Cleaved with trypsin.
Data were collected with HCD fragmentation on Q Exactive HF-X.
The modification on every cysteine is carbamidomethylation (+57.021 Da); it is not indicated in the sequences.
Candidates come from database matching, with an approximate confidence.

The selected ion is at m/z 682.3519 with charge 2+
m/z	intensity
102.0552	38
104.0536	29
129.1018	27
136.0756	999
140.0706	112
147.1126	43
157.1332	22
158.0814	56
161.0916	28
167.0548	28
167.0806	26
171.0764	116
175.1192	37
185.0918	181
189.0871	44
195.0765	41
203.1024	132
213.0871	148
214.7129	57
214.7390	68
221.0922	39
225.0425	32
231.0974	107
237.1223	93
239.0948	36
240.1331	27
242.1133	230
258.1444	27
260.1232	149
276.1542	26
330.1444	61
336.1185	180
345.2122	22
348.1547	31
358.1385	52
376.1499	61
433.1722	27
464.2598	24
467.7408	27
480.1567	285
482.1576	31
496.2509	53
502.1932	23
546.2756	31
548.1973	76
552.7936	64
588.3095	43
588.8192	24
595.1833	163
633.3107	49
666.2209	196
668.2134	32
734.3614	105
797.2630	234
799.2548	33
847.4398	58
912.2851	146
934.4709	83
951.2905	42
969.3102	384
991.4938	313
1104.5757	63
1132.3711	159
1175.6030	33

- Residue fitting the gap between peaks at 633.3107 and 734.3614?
  It works out to 101.0507, which fits threonine (T) (residue mass 101.0477).

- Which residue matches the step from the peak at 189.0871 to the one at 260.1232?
  The residue mass of alanine (A) is 71.0371, which matches the gap of 71.0361.

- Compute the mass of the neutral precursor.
  Multiplying (m/z − 1.00728) by 2 gives a neutral mass of 1362.689 Da.

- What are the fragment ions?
  y9 991.4938
b3-H2O 242.1133
b3 260.1232
b2-H2O 171.0764
y6 734.3614
y8 934.4709
y10++ 552.7936
y10 1104.5757
y7 847.4398
y9++ 496.2509
y5 633.3107
b2 189.0871
y11++ 588.3095
y1 175.1192
y11 1175.6030
y4 546.2756
a2 161.0916
int(LGS-H2O) 240.1331
y8++ 467.7408
int(LGS) 258.1444

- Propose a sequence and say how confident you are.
  STALGSLTSHSFR, probability 0.99

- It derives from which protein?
  Carnitine O-acetyltransferase YAT2 (YAT2, P40017), residues 297 to 309.

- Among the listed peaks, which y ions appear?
  y1, y4, y5, y6, y7, y8, y9, y10 and y11.